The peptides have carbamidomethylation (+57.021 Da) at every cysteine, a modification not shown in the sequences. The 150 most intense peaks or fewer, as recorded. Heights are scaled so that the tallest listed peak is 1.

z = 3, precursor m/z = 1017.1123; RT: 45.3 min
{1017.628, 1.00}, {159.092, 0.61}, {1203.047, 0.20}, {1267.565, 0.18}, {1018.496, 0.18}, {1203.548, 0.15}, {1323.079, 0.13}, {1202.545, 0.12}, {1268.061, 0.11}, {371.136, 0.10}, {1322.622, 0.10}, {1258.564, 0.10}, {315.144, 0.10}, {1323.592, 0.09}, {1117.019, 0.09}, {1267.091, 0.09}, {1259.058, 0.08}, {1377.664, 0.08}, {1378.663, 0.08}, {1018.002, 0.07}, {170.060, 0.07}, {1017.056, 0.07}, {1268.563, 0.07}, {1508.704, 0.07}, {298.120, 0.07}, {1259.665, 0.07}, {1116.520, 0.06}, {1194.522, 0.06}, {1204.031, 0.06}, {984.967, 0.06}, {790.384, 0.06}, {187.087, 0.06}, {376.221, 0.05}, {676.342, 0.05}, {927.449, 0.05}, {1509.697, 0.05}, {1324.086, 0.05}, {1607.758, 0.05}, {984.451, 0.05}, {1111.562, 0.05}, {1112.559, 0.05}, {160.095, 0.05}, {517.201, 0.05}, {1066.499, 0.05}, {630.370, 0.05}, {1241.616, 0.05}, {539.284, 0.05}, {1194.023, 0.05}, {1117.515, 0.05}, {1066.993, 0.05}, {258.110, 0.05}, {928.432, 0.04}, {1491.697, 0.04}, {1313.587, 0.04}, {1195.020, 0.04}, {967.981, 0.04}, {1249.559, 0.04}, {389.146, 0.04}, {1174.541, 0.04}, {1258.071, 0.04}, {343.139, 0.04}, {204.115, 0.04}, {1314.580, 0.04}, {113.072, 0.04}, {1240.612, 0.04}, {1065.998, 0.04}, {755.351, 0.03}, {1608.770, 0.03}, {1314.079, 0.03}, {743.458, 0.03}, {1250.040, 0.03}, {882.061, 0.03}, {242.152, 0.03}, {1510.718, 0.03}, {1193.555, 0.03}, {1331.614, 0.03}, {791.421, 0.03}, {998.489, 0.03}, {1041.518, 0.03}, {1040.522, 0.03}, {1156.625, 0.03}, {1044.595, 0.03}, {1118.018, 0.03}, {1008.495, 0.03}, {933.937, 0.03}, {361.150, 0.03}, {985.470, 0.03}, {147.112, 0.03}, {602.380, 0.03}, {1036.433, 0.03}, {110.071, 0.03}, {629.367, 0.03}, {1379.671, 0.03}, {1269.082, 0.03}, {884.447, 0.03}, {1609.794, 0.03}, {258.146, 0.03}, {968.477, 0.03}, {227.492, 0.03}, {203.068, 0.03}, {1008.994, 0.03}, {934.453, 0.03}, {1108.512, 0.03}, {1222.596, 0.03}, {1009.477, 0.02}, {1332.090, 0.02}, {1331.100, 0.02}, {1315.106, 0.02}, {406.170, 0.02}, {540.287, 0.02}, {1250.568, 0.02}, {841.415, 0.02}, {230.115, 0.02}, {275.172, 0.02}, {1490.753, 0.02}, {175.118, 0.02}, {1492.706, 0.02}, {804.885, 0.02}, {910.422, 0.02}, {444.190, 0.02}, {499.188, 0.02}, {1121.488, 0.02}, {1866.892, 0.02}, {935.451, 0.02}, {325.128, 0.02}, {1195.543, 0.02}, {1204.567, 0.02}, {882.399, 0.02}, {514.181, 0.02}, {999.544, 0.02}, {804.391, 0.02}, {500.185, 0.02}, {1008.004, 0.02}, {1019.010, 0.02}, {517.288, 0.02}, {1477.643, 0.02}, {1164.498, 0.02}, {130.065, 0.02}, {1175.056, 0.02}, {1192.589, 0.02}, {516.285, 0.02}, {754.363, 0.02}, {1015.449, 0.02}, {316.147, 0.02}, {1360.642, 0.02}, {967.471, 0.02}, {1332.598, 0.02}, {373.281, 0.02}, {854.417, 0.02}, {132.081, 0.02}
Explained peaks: 147.112 y1 +K | 275.172 y2 +Q | 376.221 y3 +T | 539.284 y4 +Y | 676.342 y5 +H | 790.384 y6 +N | 927.449 y7 +H | 1040.522 y8 +L | 1111.562 y9 +A | 1240.612 y10 +E | 1377.664 y11 +H | 1508.704 y12 +M | 1607.758 y13 +V | 804.391 y13²⁺ | 1866.892 y15 +CV | 933.937 y15²⁺ | 984.451 y16²⁺ +T | 1065.998 y17²⁺ +Y | 1116.520 y18²⁺ +T | 1202.545 y20²⁺ +GD | 1267.091 y21²⁺ +E | 1331.100 y22²⁺ +Q | 203.068 b2 +N[Deamidated]S | 389.146 b3 +W | 517.201 b4 +Q | 258.146 y2-NH3 | 910.422 y7-NH3 | 1222.596 y10-H2O | 1360.642 y11-NH3 | 1491.697 y12-NH3 | 1193.555 y20-H2O²⁺ | 1194.023 y20-NH3²⁺ | 1258.071 y21-H2O²⁺ | 1258.564 y21-NH3²⁺ | 371.136 b3-H2O | 499.188 b4-H2O | 500.185 b4-NH3 | 1121.488 b19-H2O²⁺ | 361.150 a3 | 230.115 internal TQ | 258.110 internal QE | 315.144 internal WQ | 444.190 internal WQE | 110.071 imm. H | 159.092 imm. W | 160.095 imm. W M+1 | 316.147 internal WQ M+1 | 540.287 y4 M+1 | 1041.518 y8 M+1 | 1066.499 y17²⁺ M+1 | 1066.993 y17²⁺ M+2 | 1112.559 y9 M+1 | 1117.019 y18²⁺ M+1 | 1117.515 y18²⁺ M+2 | 1118.018 y18²⁺ M+3 | 1194.522 y20-NH3²⁺ M+1 | 1195.020 y20-NH3²⁺ M+2 | 1203.047 y20²⁺ M+1 | 1203.548 y20²⁺ M+2 | 1241.616 y10 M+1 | 1259.058 y21-NH3²⁺ M+1 | 1378.663 y11 M+1 | 1379.671 y11 M+2 | 1492.706 y12-NH3 M+1 | 1509.697 y12 M+1 | 1608.770 y13 M+1
Proposed peptide: N[Deamidated]SWQEGDTYTCVVMHEALHNHYTQK
Match probability: 98%
Other candidates: none close
Calculated monoisotopic mass: 3048.3131 Da
Matched intensity: 47%
Bond coverage: 21 of 24
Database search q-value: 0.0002
Neutral mass: 3048.315 Da

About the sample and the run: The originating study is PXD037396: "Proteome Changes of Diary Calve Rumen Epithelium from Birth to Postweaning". Sample species: Bos taurus. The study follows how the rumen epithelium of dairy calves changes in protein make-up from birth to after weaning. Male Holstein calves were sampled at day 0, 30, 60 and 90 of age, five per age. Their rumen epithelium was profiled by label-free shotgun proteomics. The sample: strain: Holstein; material: rumen epithelium. The peptides result from digestion with trypsin. Note that the data were acquired on Q Exactive HF with HCD fragmentation.